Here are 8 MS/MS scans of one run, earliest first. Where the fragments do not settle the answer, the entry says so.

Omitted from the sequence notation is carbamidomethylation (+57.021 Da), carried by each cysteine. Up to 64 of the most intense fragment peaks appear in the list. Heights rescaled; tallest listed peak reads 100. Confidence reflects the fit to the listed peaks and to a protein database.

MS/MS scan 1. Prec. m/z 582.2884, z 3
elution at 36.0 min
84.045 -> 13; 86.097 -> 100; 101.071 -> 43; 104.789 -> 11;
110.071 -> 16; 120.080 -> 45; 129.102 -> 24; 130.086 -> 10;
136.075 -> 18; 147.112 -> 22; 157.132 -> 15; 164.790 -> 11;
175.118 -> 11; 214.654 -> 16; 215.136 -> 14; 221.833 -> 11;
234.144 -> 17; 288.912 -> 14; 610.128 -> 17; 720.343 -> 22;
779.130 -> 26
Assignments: none
Match: unknown

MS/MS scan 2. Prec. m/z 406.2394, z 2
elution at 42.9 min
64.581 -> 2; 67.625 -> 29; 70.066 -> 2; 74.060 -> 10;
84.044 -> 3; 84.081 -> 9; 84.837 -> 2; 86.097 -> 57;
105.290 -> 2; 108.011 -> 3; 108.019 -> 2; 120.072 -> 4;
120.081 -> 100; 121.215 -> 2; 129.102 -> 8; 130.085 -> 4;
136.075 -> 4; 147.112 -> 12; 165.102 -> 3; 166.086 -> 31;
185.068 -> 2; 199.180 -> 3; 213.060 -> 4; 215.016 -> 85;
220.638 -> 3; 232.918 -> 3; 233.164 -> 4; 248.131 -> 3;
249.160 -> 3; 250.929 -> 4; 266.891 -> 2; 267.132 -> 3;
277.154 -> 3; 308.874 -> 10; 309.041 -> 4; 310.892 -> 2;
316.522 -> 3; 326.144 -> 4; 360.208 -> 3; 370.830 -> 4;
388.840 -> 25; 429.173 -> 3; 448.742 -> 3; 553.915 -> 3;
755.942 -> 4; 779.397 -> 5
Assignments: none
Match: unassigned

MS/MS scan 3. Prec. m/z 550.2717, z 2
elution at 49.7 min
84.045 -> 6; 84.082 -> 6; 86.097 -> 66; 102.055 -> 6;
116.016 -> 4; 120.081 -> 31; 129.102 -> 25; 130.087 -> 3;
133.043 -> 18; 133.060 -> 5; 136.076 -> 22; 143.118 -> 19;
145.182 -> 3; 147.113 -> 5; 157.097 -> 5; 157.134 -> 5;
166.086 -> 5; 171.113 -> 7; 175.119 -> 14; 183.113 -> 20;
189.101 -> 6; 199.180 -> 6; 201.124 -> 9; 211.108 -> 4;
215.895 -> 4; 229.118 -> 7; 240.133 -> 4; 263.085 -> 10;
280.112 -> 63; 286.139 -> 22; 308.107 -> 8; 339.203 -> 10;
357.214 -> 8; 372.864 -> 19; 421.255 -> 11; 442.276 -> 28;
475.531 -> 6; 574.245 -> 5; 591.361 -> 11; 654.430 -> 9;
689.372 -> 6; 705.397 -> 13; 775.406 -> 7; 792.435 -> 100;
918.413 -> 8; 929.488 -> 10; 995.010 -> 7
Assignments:
ion	m/z
immonium L/I	86.097
immonium F	120.081
a1	133.043
y1	175.119
a2	280.112
b2	308.107
y3	421.255
y5	591.361
y6	705.397
y7-NH3	775.406
y7	792.435
Match: CFSNGLFVR - probable
Formula: C49H74N14O13S
Theoretical neutral mass: 1098.5280 Da
Error: +0.7 ppm
Matched intensity: 50%
Order not shown by the fragments: C1-F2, G5-L6, F7-V8
Probably mixed in: AVDCLVPIGR [z=2] - b2 171.113, b3 286.139, y4 442.276, y6 654.430, y8 929.488

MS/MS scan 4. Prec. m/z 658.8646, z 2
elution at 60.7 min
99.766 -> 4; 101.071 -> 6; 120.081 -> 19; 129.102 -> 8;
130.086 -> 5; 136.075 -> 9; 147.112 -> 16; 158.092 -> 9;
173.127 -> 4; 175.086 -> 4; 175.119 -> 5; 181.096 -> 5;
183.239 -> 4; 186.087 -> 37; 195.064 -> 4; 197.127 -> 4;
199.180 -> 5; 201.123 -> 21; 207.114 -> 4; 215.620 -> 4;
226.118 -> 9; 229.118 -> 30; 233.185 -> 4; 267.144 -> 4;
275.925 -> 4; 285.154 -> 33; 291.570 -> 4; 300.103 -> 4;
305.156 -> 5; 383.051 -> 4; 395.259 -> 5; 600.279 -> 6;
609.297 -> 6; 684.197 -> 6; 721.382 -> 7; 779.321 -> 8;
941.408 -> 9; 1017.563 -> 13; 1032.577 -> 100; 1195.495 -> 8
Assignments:
ion	m/z
immonium F	120.081
y1-H2O	129.102
y1-NH3	130.086
y1	147.112
a2	158.092
b2	186.087
int. VP	197.127
b3-H2O	267.144
b3	285.154
y7	721.382
y10	1032.577
Match: NAVPTIGIEFAGK - uncertain

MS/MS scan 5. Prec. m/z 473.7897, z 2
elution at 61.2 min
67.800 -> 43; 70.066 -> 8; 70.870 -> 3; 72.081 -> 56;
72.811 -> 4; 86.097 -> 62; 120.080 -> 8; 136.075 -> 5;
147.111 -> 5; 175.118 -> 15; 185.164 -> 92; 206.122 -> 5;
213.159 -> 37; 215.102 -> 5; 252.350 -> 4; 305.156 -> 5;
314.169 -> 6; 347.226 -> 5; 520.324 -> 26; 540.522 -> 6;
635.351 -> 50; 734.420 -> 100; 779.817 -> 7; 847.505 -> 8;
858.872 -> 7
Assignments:
ion	m/z
immonium V	72.081
immonium L/I	86.097
immonium F	120.080
y1	175.118
a2	185.164
b2	213.159
int. VD	215.102
int. VDV	314.169
y4	520.324
y5	635.351
y6	734.420
y7	847.505
Match: VLVDVVFR - probable
Formula: C45H75N11O11
Theoretical neutral mass: 945.5648 Da
Error: +0.1 ppm
Matched intensity: 81%
Protein: Chromosome undetermined scaffold_95, whole genome shotgun sequence (KdC3, Q3SE04)
Protein's organism: Paramecium tetraurelia
Order not shown by the fragments: V5-F7

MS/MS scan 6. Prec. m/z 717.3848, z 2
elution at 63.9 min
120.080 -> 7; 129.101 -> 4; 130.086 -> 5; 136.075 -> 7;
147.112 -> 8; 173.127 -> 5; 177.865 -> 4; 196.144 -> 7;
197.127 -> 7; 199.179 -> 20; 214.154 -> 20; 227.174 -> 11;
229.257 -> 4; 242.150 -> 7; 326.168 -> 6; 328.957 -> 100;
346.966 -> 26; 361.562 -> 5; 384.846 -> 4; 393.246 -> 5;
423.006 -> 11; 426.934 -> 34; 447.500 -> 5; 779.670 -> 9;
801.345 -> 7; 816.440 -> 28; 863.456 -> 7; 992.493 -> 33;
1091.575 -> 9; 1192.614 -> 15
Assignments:
ion	m/z
immonium F	120.080
y1-H2O	129.101
y1-NH3	130.086
y1	147.112
a2	214.154
b2	242.150
b3-NH3	326.168
y3	393.246
y7	863.456
y8	992.493
y9	1091.575
y10	1192.614
Match: QLTVENLNEFVK - secure
Formula: C64H104N16O21
Theoretical neutral mass: 1432.7562 Da
Error: -0.8 ppm
Matched intensity: 30%
Protein: Thioredoxin domain-containing protein (GSPATT00006796001, A0C9M3)
Protein's organism: Paramecium tetraurelia
Order not shown by the fragments: Q1-L2, N6-E9, F10-V11

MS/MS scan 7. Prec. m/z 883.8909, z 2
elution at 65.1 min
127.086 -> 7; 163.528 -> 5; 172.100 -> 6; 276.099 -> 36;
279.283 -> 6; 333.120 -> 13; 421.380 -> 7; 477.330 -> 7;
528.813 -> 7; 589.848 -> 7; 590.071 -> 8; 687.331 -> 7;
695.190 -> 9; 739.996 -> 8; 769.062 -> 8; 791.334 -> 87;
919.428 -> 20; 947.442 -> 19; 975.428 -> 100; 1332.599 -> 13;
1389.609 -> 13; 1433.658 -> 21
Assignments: none
Match: none found

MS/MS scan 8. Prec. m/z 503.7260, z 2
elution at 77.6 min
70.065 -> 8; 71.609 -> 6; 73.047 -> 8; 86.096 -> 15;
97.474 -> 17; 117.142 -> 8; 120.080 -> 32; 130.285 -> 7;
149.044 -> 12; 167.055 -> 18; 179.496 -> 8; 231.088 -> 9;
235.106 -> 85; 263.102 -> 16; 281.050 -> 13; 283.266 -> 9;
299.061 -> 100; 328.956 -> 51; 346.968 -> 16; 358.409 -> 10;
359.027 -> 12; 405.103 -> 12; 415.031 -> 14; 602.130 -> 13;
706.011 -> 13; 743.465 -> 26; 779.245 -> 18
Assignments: none
Match: no reliable match

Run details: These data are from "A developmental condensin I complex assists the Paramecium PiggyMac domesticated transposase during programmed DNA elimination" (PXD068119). The sample analysed here came from Paramecium tetraurelia. The peptides come from proteins digested with trypsin. Instrument | timsTOF Pro 2.